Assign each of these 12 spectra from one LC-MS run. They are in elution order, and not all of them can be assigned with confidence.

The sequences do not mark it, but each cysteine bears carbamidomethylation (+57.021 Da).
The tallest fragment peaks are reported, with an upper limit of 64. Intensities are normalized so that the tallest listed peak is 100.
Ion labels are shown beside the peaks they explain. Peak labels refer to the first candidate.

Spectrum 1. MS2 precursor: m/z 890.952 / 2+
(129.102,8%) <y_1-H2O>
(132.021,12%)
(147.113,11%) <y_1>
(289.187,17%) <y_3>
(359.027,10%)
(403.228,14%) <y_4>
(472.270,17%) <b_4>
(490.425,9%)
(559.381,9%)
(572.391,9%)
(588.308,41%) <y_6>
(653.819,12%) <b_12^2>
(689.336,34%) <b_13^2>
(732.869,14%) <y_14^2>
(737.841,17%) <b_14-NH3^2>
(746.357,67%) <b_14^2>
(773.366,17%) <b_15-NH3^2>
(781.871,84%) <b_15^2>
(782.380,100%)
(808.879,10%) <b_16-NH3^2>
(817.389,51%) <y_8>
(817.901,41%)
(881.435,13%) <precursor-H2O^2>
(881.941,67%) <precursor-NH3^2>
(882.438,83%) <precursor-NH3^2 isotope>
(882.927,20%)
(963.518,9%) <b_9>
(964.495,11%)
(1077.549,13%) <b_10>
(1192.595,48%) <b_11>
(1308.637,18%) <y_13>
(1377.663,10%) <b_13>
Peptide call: ALMRPIGSHNDNANAAK via the M+1 peak
Estimated confidence: 99%

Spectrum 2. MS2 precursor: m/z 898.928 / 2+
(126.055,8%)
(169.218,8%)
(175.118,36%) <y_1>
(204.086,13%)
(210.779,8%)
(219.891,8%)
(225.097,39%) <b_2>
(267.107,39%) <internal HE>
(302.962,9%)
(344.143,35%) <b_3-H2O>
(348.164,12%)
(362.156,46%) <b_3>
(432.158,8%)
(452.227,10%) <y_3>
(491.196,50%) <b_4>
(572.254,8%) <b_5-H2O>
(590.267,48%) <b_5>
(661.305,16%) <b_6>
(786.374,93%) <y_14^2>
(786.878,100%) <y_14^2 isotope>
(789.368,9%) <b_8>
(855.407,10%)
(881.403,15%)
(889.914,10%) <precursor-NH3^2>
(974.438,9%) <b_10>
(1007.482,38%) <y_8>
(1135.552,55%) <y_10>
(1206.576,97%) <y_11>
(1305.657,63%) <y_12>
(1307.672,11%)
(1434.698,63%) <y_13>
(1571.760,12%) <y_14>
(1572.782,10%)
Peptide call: SHHEVAGAGQQEINYR via the M+1 peak
Estimated confidence: 99%

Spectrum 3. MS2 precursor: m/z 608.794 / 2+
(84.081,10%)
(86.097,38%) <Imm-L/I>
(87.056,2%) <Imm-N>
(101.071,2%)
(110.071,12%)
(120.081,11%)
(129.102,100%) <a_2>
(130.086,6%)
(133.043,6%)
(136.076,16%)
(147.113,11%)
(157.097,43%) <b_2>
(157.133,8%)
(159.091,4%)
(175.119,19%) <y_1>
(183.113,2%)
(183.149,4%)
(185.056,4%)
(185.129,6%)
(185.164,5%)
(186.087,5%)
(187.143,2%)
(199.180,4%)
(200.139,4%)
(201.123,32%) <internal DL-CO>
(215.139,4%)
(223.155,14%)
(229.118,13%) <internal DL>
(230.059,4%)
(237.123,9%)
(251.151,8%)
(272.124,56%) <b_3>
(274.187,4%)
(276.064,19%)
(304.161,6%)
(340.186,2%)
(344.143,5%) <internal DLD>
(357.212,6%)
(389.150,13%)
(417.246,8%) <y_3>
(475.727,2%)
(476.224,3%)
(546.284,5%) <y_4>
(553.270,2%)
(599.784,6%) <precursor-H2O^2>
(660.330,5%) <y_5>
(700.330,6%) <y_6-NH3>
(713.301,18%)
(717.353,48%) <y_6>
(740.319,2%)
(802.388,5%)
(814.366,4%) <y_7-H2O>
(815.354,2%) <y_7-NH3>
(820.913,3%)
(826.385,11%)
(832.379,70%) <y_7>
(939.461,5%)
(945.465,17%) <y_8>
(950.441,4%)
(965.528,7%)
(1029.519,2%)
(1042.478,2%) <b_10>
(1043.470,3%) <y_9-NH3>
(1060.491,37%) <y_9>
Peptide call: GVDLDGNEVE(+14.02)R
Estimated confidence: 55%
Lower-ranked matches: GVDLDGNE(+14.02)VER (5%)

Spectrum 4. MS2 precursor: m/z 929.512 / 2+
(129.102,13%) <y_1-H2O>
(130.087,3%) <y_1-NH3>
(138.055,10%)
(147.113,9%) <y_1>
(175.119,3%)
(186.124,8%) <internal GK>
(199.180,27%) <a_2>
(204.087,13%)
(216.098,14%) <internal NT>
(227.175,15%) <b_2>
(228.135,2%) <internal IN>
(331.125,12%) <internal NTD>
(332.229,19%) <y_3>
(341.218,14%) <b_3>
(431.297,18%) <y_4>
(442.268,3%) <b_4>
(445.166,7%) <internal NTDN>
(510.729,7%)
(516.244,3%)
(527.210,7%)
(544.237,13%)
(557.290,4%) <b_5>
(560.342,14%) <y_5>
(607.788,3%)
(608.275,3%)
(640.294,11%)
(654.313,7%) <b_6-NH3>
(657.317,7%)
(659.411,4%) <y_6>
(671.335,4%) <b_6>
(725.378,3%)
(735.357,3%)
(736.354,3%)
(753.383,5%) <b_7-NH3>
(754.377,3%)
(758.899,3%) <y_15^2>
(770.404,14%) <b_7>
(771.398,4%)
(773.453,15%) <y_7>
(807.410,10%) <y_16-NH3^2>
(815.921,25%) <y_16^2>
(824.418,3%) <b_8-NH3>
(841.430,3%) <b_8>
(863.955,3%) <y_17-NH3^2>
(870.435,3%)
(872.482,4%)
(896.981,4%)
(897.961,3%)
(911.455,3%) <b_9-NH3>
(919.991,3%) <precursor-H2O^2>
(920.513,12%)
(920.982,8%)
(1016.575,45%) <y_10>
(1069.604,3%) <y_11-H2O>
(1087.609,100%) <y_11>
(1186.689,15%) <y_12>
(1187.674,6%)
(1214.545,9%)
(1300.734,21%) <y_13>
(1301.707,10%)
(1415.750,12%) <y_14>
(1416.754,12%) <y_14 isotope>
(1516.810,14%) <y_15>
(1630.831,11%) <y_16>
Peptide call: LINTDNVASGVNVEVGKK via the M+1 peak
Estimated confidence: 99%

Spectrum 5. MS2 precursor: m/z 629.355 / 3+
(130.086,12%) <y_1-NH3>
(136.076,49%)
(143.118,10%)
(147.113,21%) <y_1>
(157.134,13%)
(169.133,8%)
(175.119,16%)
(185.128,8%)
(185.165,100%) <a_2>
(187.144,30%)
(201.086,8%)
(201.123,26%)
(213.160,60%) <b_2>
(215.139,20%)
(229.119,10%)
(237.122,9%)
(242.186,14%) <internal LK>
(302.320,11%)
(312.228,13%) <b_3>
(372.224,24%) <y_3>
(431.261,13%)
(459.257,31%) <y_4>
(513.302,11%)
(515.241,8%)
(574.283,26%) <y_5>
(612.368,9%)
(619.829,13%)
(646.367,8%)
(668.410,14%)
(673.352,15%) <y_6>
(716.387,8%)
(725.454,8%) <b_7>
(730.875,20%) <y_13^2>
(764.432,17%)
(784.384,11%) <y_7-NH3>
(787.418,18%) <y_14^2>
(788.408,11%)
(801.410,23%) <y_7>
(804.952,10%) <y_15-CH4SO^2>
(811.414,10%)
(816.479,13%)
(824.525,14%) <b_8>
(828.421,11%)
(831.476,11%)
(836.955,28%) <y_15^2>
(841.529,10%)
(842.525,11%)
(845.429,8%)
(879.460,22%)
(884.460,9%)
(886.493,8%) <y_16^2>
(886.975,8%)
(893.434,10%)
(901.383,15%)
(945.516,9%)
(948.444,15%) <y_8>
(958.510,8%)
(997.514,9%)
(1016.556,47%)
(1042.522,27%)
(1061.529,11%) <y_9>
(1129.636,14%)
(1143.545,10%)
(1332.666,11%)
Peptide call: IVVLKDGVIM(+15.99)QVDSPQK via the M+1 peak
Estimated confidence: 99%

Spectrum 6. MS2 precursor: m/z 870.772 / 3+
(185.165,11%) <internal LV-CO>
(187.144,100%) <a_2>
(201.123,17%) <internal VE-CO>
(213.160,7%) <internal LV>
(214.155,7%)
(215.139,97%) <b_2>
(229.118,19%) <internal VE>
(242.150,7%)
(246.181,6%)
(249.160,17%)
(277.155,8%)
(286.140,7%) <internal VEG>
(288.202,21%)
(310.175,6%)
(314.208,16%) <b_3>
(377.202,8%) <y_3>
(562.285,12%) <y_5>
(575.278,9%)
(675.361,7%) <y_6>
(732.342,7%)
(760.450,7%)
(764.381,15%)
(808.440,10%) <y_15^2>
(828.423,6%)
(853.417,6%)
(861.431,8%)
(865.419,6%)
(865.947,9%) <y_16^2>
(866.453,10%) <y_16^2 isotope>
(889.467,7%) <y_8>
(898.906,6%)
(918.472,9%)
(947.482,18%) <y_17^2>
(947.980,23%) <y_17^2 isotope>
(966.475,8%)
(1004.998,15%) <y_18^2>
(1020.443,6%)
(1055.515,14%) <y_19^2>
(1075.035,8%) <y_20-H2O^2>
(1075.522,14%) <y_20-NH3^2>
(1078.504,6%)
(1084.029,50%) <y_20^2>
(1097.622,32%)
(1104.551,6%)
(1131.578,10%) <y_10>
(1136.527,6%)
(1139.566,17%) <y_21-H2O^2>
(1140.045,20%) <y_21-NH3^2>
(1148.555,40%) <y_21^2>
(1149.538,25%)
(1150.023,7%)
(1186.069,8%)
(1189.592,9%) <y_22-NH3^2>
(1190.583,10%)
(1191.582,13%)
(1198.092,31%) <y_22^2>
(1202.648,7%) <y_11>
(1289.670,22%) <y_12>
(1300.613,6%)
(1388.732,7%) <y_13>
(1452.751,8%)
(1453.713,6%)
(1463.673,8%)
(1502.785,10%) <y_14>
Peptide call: TLVEGTDYDLNVSANKDVINATEK via the M+1 peak
Estimated confidence: 99%

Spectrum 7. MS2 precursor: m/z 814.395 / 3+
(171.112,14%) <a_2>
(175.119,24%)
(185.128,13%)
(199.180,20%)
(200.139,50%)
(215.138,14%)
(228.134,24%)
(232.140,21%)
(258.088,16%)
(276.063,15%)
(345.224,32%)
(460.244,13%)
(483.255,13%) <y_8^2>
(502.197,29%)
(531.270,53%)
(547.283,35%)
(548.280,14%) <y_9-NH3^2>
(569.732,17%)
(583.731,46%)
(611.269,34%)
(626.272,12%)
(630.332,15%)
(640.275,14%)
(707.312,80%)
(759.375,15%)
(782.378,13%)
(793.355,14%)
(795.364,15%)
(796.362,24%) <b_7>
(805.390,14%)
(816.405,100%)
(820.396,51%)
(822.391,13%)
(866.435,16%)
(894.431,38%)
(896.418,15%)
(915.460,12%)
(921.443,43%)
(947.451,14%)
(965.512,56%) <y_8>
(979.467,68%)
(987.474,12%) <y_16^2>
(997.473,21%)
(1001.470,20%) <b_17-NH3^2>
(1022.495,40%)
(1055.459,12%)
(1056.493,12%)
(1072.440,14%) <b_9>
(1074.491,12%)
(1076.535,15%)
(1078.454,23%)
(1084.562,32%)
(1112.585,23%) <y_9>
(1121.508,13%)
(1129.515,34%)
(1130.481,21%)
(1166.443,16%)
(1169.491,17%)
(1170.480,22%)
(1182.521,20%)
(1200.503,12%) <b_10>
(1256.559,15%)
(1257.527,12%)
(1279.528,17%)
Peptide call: TPMHISEM(+15.99)EQKFPEAFVQFK via the M+1 peak
Estimated confidence: 60%

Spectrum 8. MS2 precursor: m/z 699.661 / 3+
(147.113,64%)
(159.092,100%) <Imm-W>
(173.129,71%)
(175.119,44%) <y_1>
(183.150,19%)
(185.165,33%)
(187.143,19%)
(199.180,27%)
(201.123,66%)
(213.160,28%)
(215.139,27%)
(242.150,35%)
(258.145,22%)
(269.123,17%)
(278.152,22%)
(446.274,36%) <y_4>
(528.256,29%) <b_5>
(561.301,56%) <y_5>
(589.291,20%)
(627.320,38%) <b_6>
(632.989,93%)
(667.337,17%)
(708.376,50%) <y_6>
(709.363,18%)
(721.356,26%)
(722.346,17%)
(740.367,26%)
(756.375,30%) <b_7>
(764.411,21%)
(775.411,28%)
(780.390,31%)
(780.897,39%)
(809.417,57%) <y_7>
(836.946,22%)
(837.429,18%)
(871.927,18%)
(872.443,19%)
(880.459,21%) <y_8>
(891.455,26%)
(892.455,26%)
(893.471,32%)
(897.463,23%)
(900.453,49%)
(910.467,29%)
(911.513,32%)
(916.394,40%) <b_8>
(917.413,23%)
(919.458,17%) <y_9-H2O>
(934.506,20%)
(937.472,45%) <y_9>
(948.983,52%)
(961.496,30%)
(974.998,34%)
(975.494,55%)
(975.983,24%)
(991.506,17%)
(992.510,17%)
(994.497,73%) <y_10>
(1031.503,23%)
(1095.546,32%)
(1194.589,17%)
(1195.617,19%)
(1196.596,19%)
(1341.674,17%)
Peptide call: VGYHAVECWGGATFDASLR via the M+1 peak
Estimated confidence: 99%

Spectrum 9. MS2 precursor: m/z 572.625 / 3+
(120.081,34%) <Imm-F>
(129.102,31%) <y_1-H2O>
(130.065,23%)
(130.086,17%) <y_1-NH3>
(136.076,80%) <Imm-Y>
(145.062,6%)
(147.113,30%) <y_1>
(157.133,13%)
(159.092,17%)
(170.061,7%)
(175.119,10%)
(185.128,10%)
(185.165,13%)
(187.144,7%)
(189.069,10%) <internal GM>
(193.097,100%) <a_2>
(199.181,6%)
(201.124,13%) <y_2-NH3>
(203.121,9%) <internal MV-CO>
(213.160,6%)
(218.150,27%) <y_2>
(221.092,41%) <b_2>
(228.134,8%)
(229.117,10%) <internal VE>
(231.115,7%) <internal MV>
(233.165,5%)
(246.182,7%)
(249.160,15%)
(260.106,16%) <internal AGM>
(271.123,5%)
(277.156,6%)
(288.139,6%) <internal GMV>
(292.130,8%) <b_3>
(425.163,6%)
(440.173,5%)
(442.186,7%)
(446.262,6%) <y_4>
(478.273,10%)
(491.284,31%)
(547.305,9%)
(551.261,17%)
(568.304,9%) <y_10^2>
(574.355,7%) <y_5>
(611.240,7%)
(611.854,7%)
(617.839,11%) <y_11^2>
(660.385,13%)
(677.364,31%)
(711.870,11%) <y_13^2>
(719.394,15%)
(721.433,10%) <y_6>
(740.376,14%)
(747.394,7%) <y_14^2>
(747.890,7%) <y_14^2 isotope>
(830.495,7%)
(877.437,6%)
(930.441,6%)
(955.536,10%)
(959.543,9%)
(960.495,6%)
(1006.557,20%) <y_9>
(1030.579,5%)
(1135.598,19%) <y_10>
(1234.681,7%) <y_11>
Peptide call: GYAGMVEGDIFKLDAK via the M+2 peak
Estimated confidence: 99%

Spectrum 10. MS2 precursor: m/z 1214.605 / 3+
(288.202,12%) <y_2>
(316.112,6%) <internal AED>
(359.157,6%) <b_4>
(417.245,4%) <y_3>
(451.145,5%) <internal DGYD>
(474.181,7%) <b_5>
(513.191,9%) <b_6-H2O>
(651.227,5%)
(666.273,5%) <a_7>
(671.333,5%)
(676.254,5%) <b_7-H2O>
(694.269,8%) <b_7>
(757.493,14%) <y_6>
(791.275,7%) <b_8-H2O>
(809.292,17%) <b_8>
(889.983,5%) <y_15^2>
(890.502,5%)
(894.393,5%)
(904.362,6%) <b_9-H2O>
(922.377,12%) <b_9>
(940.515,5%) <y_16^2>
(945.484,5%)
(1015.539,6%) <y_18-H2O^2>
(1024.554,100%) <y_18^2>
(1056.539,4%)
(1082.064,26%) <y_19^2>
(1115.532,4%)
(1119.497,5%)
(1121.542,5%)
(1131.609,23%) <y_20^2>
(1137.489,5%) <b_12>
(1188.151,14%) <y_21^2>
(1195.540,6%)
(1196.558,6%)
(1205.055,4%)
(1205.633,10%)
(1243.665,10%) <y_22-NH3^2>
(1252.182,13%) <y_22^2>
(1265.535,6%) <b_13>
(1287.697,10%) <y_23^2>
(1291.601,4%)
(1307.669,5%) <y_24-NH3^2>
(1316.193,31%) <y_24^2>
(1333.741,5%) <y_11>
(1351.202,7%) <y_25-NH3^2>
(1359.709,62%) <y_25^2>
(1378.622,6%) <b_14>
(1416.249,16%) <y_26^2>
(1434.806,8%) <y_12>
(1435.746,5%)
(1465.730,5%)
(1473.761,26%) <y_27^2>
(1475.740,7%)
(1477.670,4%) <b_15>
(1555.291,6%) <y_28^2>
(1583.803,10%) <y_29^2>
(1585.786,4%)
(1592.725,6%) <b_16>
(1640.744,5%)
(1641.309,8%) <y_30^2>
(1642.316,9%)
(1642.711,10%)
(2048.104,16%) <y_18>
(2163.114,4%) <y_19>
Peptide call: SAAEDGYDISGAQIVDPATSEKTQGYIDKLVELR via the M+2 peak
Estimated confidence: 99%

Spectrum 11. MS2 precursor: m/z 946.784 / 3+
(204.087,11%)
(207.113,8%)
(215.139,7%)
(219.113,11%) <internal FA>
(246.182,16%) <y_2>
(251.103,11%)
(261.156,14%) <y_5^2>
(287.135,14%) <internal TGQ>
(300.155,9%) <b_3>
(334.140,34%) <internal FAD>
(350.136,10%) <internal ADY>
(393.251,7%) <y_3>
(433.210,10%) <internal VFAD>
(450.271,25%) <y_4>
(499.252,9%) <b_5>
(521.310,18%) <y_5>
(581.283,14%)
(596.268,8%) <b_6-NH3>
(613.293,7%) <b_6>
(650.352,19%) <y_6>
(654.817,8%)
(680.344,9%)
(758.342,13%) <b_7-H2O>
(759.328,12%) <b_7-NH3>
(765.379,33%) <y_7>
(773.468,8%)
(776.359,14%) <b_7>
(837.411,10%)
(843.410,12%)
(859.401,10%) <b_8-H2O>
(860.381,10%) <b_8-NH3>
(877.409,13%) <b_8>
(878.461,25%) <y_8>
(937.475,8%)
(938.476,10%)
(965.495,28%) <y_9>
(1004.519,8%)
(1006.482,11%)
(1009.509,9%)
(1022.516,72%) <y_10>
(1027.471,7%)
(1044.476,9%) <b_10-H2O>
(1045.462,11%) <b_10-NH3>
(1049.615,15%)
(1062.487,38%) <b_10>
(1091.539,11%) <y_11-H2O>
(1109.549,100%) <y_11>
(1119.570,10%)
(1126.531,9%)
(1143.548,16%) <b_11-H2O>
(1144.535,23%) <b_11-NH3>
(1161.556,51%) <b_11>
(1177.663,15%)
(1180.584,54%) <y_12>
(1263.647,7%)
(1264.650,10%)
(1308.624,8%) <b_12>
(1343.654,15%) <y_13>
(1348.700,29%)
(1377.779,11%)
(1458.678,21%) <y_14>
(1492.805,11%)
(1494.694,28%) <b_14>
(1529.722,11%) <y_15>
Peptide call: EGLAQNYTGQVFADYASGSLDEAGFVK via the M+1 peak
Estimated confidence: 99%

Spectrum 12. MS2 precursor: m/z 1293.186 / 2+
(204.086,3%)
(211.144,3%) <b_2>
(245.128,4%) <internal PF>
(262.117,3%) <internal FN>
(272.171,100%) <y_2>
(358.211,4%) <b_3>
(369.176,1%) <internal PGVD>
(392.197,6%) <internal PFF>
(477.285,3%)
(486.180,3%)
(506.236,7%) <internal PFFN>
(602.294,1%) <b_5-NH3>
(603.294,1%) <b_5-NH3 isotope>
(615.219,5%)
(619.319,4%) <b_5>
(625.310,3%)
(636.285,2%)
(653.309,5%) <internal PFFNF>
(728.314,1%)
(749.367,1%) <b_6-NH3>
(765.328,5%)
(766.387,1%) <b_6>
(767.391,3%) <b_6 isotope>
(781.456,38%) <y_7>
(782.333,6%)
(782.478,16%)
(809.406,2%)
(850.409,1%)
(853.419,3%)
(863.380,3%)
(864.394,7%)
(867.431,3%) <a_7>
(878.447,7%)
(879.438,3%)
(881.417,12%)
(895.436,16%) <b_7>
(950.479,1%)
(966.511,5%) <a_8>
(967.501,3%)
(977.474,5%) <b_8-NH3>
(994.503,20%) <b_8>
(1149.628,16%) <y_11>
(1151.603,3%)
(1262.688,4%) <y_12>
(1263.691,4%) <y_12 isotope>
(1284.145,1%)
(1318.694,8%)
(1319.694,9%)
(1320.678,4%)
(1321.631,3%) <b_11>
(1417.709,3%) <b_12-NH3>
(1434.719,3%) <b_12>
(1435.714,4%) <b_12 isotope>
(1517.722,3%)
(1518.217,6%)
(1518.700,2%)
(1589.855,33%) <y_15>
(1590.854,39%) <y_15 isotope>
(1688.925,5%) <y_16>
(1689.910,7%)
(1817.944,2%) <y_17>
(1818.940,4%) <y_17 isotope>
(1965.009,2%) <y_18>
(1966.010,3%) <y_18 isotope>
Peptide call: IPFFNFEVPTELPGVDPAILDPR via the M+2 peak
Estimated confidence: 90%

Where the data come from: The sample was digested using trypsin.